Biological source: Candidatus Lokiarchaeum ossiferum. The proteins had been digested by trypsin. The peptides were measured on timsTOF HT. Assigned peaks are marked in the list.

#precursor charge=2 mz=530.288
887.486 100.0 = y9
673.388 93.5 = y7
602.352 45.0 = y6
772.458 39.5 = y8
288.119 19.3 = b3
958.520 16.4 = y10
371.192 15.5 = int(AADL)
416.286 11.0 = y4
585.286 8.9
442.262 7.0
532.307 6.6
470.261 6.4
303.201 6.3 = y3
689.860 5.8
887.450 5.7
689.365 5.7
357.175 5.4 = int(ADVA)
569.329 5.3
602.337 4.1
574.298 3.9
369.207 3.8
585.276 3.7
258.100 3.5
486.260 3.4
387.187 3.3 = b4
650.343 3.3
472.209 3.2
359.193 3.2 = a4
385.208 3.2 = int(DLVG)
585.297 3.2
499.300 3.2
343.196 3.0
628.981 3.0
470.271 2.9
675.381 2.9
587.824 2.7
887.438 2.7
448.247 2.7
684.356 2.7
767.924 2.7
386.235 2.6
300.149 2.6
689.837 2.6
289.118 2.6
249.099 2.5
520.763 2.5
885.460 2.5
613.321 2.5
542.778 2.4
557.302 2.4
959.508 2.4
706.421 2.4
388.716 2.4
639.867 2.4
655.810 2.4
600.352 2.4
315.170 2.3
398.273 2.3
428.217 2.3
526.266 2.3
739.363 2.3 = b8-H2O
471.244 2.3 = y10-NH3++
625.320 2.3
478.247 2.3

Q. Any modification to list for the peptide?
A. Modifications to report: none.

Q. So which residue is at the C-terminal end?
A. Residue: lysine (K).

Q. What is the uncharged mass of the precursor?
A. In daltons, 1058.561, from (m/z − 1.00728) × 2.

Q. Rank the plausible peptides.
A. {"TADVAADLVGK": "high"}